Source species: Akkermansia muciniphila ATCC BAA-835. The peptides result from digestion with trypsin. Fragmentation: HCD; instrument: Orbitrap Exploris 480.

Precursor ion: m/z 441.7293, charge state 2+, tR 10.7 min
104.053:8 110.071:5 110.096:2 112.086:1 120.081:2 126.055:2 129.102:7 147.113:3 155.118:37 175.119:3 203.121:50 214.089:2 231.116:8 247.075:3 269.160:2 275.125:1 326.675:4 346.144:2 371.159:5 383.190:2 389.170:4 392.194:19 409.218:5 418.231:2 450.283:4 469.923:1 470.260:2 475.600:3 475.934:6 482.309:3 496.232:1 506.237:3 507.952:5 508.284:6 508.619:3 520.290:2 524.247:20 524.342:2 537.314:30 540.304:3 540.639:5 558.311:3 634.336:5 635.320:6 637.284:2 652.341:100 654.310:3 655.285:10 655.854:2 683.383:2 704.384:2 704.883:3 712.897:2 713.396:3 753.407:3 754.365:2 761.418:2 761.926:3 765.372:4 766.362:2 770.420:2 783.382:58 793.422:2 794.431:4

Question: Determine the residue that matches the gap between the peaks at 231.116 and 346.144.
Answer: Spacing 115.028 -> aspartate (D), residue mass 115.027.

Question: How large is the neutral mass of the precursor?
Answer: 881.444 Da, found by subtracting 1.00728 from the m/z and multiplying the difference by 2.

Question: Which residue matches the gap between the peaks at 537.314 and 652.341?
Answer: Here the gap is 115.027, a match for aspartate (D) with its residue mass of 115.027.

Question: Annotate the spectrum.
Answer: [(104.053, "imm(M)"), (112.086, "imm(R-NH3)"), (120.081, "imm(F)"), (129.102, "y1-H2O"), (147.113, "y1"), (203.121, "a2"), (231.116, "b2"), (247.075, "internal MD"), (269.160, "y4^2+"), (326.675, "y5^2+"), (346.144, "b3"), (383.190, "y6-H2O^2+"), (392.194, "y6^2+"), (450.283, "y3"), (506.237, "internal DSFR"), (520.290, "y4-NH3"), (537.314, "y4"), (634.336, "y5-H2O"), (635.320, "y5-NH3"), (652.341, "y5"), (765.372, "y6-H2O"), (766.362, "y6-NH3"), (783.382, "y6")]

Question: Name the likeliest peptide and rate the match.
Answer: {"VMDSFRK": "99%"}

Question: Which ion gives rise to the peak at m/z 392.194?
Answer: m/z 392.194 corresponds to y6^2+, i.e. the last 6 residues (MDSFRK), charge 2+.

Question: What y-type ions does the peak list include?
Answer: y1, y3, y4, y5 and y6.